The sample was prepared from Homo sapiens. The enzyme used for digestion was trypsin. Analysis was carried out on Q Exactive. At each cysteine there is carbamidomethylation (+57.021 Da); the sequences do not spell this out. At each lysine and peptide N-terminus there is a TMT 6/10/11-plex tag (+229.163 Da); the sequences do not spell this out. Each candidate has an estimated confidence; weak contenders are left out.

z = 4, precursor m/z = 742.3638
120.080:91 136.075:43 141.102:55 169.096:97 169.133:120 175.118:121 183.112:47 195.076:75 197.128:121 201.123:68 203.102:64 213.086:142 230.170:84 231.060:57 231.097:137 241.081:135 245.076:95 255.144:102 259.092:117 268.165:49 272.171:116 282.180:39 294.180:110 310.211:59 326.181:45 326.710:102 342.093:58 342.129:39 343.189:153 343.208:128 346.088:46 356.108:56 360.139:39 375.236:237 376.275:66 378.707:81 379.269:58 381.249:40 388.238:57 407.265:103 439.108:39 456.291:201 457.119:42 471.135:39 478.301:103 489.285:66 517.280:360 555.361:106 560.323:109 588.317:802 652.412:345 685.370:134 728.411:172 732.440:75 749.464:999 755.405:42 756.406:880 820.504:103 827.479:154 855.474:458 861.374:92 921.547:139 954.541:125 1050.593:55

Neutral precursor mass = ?
2965.426 Da; that is (m/z − 1.00728) times 4.

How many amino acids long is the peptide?
Peptide length = 26 residues.

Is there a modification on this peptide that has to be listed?
No modification to report.

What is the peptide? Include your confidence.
{"GTEAPAVVTEEEDDDEETAPPVIAPR": 0.99}

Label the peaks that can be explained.
y7+ 749.464
b6+ 756.406
b4+ 588.317
b7+ 855.474
b3+ 517.280
y6+ 652.412
y7++ 375.236
y4+ 456.291
a6+ 728.411
a7+ 827.479
int. TE-H2O 213.086
y9+ 921.547
int. TE 231.097
int. EE-H2O 241.081
b5+ 685.370
y3+ 343.208
b8+ 954.541
int. PV 197.128
y1+ 175.118
int. PV-CO 169.133
int. EE 259.092
y2+ 272.171
int. PPV 294.180
a4+ 560.323
y5+ 555.361
int. PPVIA 478.301
int. PPVI 407.265
y8+ 820.504
y6++ 326.710
y2-NH3+ 255.144
int. AP 169.096
int. ED 245.076
tag ion 230.170
y7-NH3+ 732.440
int. VT 201.123
a3+ 489.285
int. TE-CO 203.102
int. PVI 310.211
int. DD 231.060
b2+ 388.238
int. AP-CO 141.102
y10+ 1050.593
int. PAV 268.165
int. VT-H2O 183.112
int. DDD 346.088
y3-NH3+ 326.181
int. PVIA 381.249
int. TEE 360.139
int. IAP 282.180
int. TEE-H2O 342.129

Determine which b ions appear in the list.
b2, b3, b4, b5, b6, b7 and b8.

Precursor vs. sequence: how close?
Compared with the calculated m/z (742.3634), the error amounts to +0.6 ppm.

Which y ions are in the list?
y1, y2, y3, y4, y5, y6, y7, y8, y9 and y10.

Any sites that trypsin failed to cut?
Zero missed sites.